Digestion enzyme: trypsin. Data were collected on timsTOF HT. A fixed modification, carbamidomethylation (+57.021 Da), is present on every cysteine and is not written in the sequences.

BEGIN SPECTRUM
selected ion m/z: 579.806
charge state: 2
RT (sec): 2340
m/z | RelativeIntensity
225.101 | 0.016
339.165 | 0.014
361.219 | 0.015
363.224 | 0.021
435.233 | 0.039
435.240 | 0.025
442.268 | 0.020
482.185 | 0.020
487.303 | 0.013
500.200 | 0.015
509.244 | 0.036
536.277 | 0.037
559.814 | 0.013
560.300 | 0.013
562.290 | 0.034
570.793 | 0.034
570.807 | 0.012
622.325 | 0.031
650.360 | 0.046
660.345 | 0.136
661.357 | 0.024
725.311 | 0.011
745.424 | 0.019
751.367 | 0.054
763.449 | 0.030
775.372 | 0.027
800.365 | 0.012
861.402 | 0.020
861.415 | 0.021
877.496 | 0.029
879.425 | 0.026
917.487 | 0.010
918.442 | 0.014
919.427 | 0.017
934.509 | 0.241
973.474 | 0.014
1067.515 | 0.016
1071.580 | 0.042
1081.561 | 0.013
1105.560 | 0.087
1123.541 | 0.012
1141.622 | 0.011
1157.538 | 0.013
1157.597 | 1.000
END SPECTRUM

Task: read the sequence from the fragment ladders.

Precursor m/z 579.806, charge 2+, neutral mass 1157.597 Da.

The y-ion series, read from the C-terminus, with a start of 19.018 (water plus a proton):
y(n) 487.303: +468.285 = an unassigned stretch
y(n) 650.360: +163.057 = Y
y(n) 763.449: +113.089 = L/I
y(n) 877.496: +114.047 = N
y(n) 934.509: +57.013 = G
y(n) 1071.580: +137.071 = H
From the final y ion to the full peptide (MH+): 87.02 = S

Starting from a proton (1.007), the b series reads from the N-terminus:
b2 225.101: +224.094 = a gap (could be H + S, in either order)
b(n) 509.244: +284.143 = a gap (could be F + H, or Q + R, in either order)
b(n) 800.365: +291.121 = a gap (could be Q + Y, in either order)
Beyond the last b ion, up to the whole peptide (MH+, less water): 340.23 = an unassigned stretch

Across the two ladders, b 800.365 to the complement of y 487.303: 128.06 = Q

Partial sequence: SHGNLYQ[340.23]. L is written for L/I.

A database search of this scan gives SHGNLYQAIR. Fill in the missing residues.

AIR weighs 340.222, for the gap of 340.23.
The peptide's calculated mass is 1157.594 Da.

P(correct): 0.99
Peak identities: 225.101 [b2]; 487.303 [y4]; 509.244 [b5]; 570.793 [prec-18^2]; 650.360 [y5]; 763.449 [y6]; 800.365 [b7]; 877.496 [y7]; 917.487 [y8-17]; 934.509 [y8]; 1071.580 [y9]